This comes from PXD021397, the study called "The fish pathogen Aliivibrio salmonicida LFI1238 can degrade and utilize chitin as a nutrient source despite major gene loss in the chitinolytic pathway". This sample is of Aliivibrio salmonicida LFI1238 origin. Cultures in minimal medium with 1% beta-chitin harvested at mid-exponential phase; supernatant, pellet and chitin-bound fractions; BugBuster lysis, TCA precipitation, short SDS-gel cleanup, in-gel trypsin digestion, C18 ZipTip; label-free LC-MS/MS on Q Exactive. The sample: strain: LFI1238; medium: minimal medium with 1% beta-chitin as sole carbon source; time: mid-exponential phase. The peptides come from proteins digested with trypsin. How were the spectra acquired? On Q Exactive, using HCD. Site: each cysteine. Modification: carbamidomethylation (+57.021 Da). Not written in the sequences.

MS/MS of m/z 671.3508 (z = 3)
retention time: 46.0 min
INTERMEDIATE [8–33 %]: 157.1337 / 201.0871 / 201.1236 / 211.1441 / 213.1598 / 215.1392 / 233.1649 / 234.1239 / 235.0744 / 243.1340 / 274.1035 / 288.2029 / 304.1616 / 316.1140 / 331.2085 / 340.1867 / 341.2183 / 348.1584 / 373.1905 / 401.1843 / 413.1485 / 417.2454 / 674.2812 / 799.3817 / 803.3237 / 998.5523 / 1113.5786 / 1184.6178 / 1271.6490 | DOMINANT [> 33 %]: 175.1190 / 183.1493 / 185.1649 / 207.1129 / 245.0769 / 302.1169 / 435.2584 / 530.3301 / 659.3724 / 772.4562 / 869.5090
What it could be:
- VIQPGM[Oxidation]VSADEPLELIER (almost certain, 99%)
PTMs: oxidation on M6
Elemental formula: C87H146N22O30S
Precursor error: +0.5 ppm
Intensity explained: 78%
Bonds covered: 13 of 17
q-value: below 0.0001
Order not shown by the fragments: V1-I2, P4-V7
Peak labels:
175.1190,y1
183.1493,int(PL-CO)
185.1649,a2
211.1441,int(PL)
213.1598,b2
215.1392,int(LE-CO)
243.1340,int(LE)
245.0769,int(DE)
274.1035,int(SAD)
302.1169,int(PGM[Oxidation])
304.1616,y2
316.1140,int(ADE)
340.1867,int(EPL)
341.2183,b3
401.1843,int(PGM[Oxidation]V)
417.2454,y3
435.2584,y7^2+
530.3301,y4
659.3724,y5
772.4562,y6
869.5090,y7
998.5523,y8
1113.5786,y9
1184.6178,y10
1271.6490,y11